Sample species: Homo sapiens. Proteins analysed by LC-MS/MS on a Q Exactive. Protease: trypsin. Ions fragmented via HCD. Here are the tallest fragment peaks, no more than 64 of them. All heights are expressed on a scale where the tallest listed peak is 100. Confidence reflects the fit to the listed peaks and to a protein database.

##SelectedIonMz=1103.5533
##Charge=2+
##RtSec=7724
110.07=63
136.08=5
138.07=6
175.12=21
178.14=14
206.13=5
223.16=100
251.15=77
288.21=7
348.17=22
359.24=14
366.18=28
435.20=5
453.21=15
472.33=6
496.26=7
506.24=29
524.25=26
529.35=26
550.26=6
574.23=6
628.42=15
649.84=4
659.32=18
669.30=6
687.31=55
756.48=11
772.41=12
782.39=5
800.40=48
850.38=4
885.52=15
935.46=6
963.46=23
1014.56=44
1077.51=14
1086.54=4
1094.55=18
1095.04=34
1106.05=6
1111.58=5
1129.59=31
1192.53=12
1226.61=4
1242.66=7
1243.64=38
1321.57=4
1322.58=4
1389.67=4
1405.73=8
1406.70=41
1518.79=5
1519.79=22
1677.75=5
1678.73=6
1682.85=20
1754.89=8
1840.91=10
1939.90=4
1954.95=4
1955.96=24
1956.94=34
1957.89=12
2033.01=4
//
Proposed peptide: HIDSAYLYNN(deam)EEQVGLAIR, confident
Monoisotopic mass: 2205.0702 Da
Precursor mass error: +9.9 ppm
Explained intensity: 87%
Cleavages seen: 17 of 18
From protein: Aldo-keto reductase family 1 member C4 (AKR1C4, P17516)
Residues: 48-66
Protein's organism: Homo sapiens
Residues whose order the peaks leave open: H1-I2
Peak annotations: 223.16 [a2] | 251.15 [b2] | 110.07 [immonium H] | 687.31 [b6] | 800.40 [b7] | 1014.56 [y9] | 1406.70 [y12] | 1243.64 [y11] | 1095.04 [p-NH3 2+] | 1129.59 [y10] | 506.24 [b5-H2O] | 366.18 [b3] | 524.25 [b5] | 529.35 [y5] | 1955.96 [y17] | 963.46 [b8] | 1519.79 [y13] | 348.17 [b3-H2O] | 175.12 [y1] | 1682.85 [y14] | 659.32 [a6] | 1094.55 [p-H2O 2+] | 885.52 [y8] | 453.21 [b4] | 628.42 [y6] | 359.24 [y3] | 1077.51 [b9] | 772.41 [a7] | 1192.53 [b10] | 756.48 [y7] | 1840.91 [y16] | 288.21 [y2] | 496.26 [a5] | 472.33 [y4] | 935.46 [a8] | 669.30 [b6-H2O] | 1677.75 [b14] | 435.20 [b4-H2O] | 782.39 [b7-H2O] | 136.08 [immonium Y] | 1111.58 [y10-H2O] | 1226.61 [y11-NH3] | 1321.57 [b11] | 1389.67 [y12-NH3]